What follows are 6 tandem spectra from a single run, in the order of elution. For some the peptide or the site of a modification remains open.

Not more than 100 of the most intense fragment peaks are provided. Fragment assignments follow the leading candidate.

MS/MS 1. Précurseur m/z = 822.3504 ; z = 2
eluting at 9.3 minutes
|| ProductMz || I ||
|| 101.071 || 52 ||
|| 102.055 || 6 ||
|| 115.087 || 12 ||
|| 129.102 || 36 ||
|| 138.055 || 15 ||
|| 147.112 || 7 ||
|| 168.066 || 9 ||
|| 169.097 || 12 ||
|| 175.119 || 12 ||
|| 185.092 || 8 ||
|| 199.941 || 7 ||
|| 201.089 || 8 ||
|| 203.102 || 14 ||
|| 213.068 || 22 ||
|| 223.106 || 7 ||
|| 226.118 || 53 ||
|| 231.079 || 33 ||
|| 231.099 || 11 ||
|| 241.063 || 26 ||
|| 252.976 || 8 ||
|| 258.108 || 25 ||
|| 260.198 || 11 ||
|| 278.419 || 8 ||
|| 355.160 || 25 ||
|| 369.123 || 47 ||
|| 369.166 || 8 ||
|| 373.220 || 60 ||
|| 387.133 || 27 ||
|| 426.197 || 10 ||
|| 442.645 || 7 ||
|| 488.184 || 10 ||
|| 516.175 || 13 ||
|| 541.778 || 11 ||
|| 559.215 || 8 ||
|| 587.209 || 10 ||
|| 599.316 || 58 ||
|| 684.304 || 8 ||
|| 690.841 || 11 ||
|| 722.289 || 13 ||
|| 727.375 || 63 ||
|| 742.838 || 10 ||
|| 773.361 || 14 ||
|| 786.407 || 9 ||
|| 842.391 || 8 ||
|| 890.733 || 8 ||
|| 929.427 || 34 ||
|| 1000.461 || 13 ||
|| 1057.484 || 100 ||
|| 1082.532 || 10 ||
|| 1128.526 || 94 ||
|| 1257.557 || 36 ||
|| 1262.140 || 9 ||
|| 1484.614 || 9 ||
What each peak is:
- 175.119: y_1 +R
- 373.220: y_3 +PT
- 599.316: y_5 +PE
- 727.375: y_6 +Q
- 842.391: y_7 +D
- 929.427: y_8 +S
- 1000.461: y_9 +A
- 1057.484: y_10 +G
- 1128.526: y_11 +A
- 1257.557: y_12 +E
- 387.133: b_3 +C(+57.02)PQ(+0.98)
- 516.175: b_4 +E
- 587.209: b_5 +A
- 369.123: b_3-H2O
- 559.215: a_5
- 201.089: internal EA
- 226.118: internal QP
- 258.108: internal EAG
- 355.160: internal QPE
- 101.071: Q immonium
- 102.055: E immonium
Candidate: C(+57.02)PQ(+0.98)EAGASDQPEPTR (firm)
Bonds covered: 10 of 14

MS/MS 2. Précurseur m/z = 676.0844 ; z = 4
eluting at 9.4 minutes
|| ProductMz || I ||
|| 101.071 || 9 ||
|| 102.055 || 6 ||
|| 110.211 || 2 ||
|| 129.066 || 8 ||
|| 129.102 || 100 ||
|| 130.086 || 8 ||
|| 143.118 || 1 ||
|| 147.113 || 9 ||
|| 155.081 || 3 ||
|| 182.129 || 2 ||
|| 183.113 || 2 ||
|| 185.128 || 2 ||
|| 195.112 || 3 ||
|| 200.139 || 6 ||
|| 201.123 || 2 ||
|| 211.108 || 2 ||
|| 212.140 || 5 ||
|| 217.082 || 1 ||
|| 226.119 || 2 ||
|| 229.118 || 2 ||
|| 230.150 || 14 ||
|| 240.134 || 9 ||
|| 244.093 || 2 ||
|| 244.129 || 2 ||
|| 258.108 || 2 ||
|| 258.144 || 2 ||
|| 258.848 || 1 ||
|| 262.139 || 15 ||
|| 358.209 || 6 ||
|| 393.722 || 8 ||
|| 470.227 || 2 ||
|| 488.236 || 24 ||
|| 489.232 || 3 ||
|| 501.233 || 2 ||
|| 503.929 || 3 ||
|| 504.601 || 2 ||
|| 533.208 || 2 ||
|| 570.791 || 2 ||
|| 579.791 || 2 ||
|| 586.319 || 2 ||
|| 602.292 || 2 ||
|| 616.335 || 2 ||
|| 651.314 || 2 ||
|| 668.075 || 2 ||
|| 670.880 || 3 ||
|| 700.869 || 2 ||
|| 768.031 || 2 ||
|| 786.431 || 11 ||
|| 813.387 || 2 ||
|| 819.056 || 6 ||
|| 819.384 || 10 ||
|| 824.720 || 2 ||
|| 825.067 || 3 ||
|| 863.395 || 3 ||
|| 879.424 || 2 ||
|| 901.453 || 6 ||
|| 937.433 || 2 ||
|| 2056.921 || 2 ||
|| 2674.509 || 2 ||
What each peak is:
- 147.113: y_1 +K
- 262.139: y_2 +D
- 488.236: y_4 +PE
- 616.335: y_5 +K
- 786.431: y_7 +GI
- 393.722: y_7^2
- 901.453: y_8 +D
- 700.869: y_12^2
- 937.433: y_16^2
- 824.720: y_21^3
- 230.150: b_2 +TK
- 358.209: b_3 +Q
- 586.319: b_5 +VE
- 129.102: y_1-H2O
- 130.086: y_1-NH3
- 244.129: y_2-H2O
- 470.227: y_4-H2O
- 212.140: b_2-H2O
- 101.071: Q immonium
- 102.055: E immonium
Candidate: TKQVEKNDDDQKIEQ(+0.98)DGIKPEDK (tentative); else TKQVEKN(+0.98)DDDQKIEQDGIKPEDK (speculative); else TKQVEKNDDDQ(+0.98)KIEQDGIKPEDK (speculative)

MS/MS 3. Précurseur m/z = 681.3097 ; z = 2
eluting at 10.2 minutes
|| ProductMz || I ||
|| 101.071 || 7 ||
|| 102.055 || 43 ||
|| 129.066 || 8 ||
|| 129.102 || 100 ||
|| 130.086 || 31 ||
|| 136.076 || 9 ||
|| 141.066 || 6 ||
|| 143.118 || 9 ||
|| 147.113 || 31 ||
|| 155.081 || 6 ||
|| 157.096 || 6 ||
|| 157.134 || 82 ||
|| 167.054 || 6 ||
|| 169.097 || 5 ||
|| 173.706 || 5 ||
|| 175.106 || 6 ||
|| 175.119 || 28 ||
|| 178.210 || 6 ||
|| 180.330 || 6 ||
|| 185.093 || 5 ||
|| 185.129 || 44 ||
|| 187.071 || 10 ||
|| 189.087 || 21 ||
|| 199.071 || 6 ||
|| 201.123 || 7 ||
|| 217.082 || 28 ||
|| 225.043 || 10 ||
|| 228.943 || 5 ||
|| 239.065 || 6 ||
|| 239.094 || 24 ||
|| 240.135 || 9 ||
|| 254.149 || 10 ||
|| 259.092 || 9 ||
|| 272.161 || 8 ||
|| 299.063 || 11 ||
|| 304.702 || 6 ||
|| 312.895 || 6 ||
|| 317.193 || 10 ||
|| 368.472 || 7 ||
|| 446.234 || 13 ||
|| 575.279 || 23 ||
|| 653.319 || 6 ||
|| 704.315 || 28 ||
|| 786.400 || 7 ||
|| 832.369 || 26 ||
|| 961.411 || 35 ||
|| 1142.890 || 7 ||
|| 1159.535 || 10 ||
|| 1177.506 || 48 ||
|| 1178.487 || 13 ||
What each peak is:
- 175.119: y_1 +R
- 317.193: y_3 +AA
- 446.234: y_4 +Q(+0.98)
- 575.279: y_5 +E
- 704.315: y_6 +E
- 832.369: y_7 +Q
- 961.411: y_8 +E
- 1177.506: y_10 +SE
- 185.129: b_2 +AL
- 272.161: b_3 +S
- 254.149: b_3-H2O
- 157.134: a_2
- 189.087: internal SE-CO
- 199.071: internal SE-H2O
- 201.123: internal LS
- 217.082: internal SE
- 259.092: internal EE
- 101.071: Q immonium
- 102.055: E immonium
Candidate: ALSEEQEEQ(+0.98)AAR (firm)
Bonds covered: 9 of 11

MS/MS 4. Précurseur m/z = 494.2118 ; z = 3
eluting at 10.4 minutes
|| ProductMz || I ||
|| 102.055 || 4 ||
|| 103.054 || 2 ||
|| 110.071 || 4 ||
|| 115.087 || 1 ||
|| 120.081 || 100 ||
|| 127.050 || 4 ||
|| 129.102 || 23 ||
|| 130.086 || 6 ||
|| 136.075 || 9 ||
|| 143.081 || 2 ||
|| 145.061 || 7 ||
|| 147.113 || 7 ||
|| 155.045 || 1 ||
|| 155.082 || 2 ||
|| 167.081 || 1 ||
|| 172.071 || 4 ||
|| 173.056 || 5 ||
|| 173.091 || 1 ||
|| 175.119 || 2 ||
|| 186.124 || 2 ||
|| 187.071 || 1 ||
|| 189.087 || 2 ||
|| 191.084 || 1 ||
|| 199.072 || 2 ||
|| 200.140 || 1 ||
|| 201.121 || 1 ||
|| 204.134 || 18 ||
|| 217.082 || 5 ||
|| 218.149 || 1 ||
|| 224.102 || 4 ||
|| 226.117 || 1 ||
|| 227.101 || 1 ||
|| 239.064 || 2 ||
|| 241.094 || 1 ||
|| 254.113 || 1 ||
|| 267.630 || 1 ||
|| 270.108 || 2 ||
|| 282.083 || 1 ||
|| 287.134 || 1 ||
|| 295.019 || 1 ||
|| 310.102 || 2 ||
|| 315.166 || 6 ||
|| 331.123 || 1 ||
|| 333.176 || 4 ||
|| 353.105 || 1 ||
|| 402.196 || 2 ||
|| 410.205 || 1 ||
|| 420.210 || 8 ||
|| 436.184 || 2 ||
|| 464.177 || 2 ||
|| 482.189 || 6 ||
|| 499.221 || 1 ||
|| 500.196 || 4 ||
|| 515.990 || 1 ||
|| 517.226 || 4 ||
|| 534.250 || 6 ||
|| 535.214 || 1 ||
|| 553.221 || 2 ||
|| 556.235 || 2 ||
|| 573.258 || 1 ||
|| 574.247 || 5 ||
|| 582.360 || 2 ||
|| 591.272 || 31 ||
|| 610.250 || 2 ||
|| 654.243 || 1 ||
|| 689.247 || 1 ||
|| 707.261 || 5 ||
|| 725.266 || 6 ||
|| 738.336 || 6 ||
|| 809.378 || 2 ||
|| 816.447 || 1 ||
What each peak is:
- 147.113: y_1 +K
- 204.134: y_2 +G
- 333.176: y_3 +E
- 420.210: y_4 +S
- 534.250: y_5 +N
- 267.630: y_5^2
- 591.272: y_6 +G
- 738.336: y_7 +F
- 809.378: y_8 +A
- 173.056: b_2 +DG
- 270.108: b_3 +P
- 129.102: y_1-H2O
- 130.086: y_1-NH3
- 186.124: y_2-H2O
- 315.166: y_3-H2O
- 402.196: y_4-H2O
- 517.226: y_5-NH3
- 573.258: y_6-H2O
- 574.247: y_6-NH3
- 287.134: y_6-H2O^2
- 155.045: b_2-H2O
- 654.243: b_7-H2O
- 725.266: b_8-H2O
- 145.061: a_2
- 155.082: internal GP
- 172.071: internal GN
- 187.071: internal GE
- 189.087: internal TD-CO
- 199.072: internal TD-H2O
- 217.082: internal TD
- 331.123: internal NSE
- 500.196: internal PGETD
- 102.055: E immonium
- 120.081: F immonium
Candidate: DGPGETDAFGNSEGK (firm)
Bonds covered: 10 of 14

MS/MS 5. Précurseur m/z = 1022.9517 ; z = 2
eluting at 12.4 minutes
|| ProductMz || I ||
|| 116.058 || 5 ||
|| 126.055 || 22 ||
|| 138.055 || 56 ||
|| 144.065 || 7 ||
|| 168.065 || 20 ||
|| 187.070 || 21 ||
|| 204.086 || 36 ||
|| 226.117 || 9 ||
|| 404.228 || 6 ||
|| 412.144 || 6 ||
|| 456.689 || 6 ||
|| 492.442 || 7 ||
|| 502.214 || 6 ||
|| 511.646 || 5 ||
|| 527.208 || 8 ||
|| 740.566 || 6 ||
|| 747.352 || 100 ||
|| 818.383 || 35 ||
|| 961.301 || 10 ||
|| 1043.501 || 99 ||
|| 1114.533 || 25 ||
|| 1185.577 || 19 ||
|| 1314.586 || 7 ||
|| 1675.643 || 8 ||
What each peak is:
- 747.352: y_7
- 818.383: y_8 +A
- 1043.501: y_10 +PQ
- 1114.533: y_11 +A
- 1185.577: y_12 +A
- 187.070: b_2 +GE
- 412.144: b_5-H2O
- 226.117: internal PQ
Candidate: GEGDAATEQ(+0.98)AAPQAPASSEEK (good)
Bonds covered: 6 of 20

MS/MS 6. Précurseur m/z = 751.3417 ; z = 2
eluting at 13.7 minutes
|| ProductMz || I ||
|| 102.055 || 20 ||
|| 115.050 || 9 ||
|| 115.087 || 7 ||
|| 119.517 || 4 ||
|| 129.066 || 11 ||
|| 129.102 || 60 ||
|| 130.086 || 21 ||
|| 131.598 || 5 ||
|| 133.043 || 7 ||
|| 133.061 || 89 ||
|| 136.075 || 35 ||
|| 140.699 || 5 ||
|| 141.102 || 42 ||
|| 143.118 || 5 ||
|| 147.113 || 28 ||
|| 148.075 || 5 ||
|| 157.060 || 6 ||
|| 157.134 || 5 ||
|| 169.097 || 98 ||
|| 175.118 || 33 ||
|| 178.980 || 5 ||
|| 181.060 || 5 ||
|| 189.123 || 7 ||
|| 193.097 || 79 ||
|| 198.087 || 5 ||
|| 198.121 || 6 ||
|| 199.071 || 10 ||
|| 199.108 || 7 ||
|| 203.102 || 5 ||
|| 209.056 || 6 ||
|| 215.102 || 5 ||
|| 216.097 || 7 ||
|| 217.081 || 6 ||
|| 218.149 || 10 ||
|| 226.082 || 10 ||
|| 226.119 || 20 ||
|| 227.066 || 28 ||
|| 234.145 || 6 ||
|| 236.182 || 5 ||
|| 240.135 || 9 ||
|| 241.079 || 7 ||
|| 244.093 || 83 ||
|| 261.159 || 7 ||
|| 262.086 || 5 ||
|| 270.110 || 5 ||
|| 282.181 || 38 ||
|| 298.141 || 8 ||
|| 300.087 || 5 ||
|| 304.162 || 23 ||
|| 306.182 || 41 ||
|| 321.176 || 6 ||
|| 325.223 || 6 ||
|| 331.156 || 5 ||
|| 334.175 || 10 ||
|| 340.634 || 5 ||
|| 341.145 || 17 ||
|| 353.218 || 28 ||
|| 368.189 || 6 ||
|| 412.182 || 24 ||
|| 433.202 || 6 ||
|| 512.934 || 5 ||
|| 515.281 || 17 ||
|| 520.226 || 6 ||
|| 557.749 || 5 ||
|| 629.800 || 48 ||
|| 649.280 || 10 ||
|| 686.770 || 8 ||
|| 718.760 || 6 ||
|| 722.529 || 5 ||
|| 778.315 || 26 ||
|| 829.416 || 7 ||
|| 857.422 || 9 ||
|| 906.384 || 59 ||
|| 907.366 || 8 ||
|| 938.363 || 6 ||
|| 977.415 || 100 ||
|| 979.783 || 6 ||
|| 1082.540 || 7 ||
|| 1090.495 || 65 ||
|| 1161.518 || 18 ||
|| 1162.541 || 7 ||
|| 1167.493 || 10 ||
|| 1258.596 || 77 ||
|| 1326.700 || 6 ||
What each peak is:
- 175.118: y_1 +R
- 304.162: y_2 +E
- 433.202: y_3 +E
- 520.226: y_4 +S
- 649.280: y_5 +E
- 778.315: y_6 +E
- 906.384: y_7 +Q
- 977.415: y_8 +A
- 1090.495: y_9 +L
- 1161.518: y_10 +A
- 1258.596: y_11 +P
- 629.800: y_11^2
- 244.093: b_2 +DQ
- 341.145: b_3 +P
- 412.182: b_4 +A
- 226.082: b_2-H2O
- 227.066: b_2-NH3
- 216.097: a_2
- 141.102: internal PA-CO
- 169.097: internal PA
- 198.121: internal QP-CO
- 199.071: internal ES-H2O
- 217.081: internal ES
- 226.119: internal QP
- 282.181: internal PAL
- 353.218: internal PALA
- 102.055: E immonium
Candidate: DQPALAQEESEER (firm)
Bonds covered: 11 of 12

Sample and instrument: The sample was sourced from Homo sapiens. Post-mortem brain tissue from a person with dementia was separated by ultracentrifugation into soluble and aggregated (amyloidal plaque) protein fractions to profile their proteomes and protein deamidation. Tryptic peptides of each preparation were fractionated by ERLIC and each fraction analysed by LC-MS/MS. Sample conditions: run type: fraction series; material: post-mortem brain tissue; clinical group: dementia; fraction: ERLIC fraction 18. Digest: trypsin. Fragmentation type: HCD.